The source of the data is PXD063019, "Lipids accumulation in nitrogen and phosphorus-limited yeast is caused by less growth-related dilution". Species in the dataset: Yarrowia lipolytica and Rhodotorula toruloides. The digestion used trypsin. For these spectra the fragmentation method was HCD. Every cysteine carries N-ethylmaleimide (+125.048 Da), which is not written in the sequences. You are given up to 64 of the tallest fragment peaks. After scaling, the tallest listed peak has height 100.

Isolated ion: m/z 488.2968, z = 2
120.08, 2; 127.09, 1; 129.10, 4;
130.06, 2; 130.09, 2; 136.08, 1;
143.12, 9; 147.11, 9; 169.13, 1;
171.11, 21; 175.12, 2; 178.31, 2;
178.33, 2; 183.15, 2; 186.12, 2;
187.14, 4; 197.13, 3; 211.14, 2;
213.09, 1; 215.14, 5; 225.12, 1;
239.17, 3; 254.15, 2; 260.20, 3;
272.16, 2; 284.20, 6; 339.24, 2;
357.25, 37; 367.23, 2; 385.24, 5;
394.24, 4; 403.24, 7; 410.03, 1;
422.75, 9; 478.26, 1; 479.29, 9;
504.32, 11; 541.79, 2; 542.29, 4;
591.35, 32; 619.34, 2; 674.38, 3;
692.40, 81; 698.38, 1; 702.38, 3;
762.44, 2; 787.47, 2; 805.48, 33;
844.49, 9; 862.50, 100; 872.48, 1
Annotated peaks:
y1+: 147.11
y2+: 260.20
y3+: 357.25
y4+: 504.32
y5+: 591.35
y6+: 692.40
y7+: 805.48
y7++: 403.24
y8+: 862.50
b2+: 171.11
b3+: 284.20
b4+: 385.24
b6+: 619.34
y1-H2O+: 129.10
y1-NH3+: 130.09
y3-H2O+: 339.24
y6-H2O+: 674.38
y7-H2O+: 787.47
y7-H2O++: 394.24
y8-H2O+: 844.49
y8-H2O++: 422.75
b4-H2O+: 367.23
b7-H2O+: 698.38
a2+: 143.12
precursor-H2O++: 479.29
int. PL-CO: 183.15
int. LT-CO: 187.14
int. LT-H2O: 197.13
int. PL: 211.14
int. LT: 215.14
int. GLT-H2O: 254.15
int. GLT: 272.16
immonium F: 120.08
Candidate: LGLTSFPLK
Posterior probability: 0.99
Elemental formula: C47H78N10O12
Precursor mass error: -1.0 ppm
Matched intensity: 93%
Residues whose order the peaks leave open: none